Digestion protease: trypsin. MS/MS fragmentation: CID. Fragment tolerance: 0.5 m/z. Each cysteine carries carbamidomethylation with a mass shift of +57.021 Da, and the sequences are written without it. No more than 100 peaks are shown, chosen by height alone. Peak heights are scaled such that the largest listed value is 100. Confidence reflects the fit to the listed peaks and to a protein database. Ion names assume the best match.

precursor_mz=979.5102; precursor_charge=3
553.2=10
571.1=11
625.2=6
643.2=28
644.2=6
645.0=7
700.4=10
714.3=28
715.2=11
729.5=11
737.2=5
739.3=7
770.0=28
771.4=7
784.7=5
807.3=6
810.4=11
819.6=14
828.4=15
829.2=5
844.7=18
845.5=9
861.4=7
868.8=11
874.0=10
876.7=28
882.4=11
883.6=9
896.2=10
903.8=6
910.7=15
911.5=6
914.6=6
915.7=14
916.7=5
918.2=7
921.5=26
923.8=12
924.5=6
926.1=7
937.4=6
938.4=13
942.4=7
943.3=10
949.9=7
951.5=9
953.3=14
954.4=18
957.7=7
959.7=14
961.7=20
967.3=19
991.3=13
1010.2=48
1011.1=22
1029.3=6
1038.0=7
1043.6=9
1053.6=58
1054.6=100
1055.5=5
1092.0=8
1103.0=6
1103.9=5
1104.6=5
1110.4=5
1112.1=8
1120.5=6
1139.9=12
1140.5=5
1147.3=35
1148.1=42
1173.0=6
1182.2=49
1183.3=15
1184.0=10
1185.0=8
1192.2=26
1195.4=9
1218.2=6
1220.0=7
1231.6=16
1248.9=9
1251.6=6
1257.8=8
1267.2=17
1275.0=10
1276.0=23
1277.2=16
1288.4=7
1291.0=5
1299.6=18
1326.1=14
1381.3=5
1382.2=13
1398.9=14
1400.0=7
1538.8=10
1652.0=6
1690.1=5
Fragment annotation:
1147.3  b22++
876.7  y17++
770.0  y15++
714.3  y7
643.2  y6
1192.2  y23++
954.4  b18++
1299.6  b12
1267.2  b25++
1231.6  b24++
819.6  y16++
715.2  y7 13C
810.4  y8-NH3 or y16-H2O++
1538.8  y15
1248.9  y24++
1112.1  b21++
949.9  y18++
739.3  b14-H2O++
1103.0  b21-H2O++
1029.3  y10
625.2  y6-H2O
914.6  y9
644.2  y6 13C
Best candidate: DIIVISGGPWFNVPQGNLDSLAPAAQEK (90%)
PTMs: none | Chemical formula: C133H206N34O41 | Monoisotopic mass: 2935.5080 Da | Precursor mass error: +0.3 ppm | Bonds covered: 12 of 27 | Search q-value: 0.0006